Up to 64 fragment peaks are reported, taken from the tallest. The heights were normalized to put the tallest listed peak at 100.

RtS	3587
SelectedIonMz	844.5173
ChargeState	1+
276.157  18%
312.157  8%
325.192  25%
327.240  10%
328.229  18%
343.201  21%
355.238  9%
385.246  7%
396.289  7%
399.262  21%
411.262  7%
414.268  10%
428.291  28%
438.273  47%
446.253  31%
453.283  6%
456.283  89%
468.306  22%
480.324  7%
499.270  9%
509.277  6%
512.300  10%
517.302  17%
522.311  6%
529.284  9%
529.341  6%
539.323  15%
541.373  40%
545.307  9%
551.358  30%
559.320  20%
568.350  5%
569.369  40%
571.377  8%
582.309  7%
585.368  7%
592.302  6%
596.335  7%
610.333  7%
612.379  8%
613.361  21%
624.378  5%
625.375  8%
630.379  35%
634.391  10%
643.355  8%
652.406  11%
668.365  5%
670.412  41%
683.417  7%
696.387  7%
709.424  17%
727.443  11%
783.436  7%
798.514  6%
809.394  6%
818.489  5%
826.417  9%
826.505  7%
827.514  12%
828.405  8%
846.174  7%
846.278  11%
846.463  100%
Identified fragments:
276.157: y3 +TGV
446.253: y5 +GI
517.302: y6 +A
630.379: y7 +L
328.229: b3 +TLL
399.262: b4 +A
456.283: b5 +G
569.369: b6 +I
670.412: b7 +T
727.443: b8 +G
612.379: y7-18
438.273: b5-18
551.358: b6-18
652.406: b7-18
709.424: b8-18
428.291: a5
541.373: a6
826.505: precursor-18
827.514: precursor-17
343.201: internal AGIT
355.238: internal LLAG
Ranked matches:
  TLLAGITGV	99%
Modified residues: none
Bond coverage: 7 of 8
Source protein: NADPH oxidase 2 (CYBB, P04839)
Location: 172-180
Protein's organism: Homo sapiens
Precursor neutral mass: 843.510 Da
Residues whose order the peaks leave open: T1-L2

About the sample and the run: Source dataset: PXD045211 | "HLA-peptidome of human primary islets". Species of origin: Homo sapiens. Sample conditions: material: pancreatic islets; clinical group: non-diabetic donor; treatment: none (untreated); extract: HLA class I-bound peptides (W6/32 immunoprecipitation). The experiment did not involve protease digestion of the sample. Acquired on timsTOF SCP.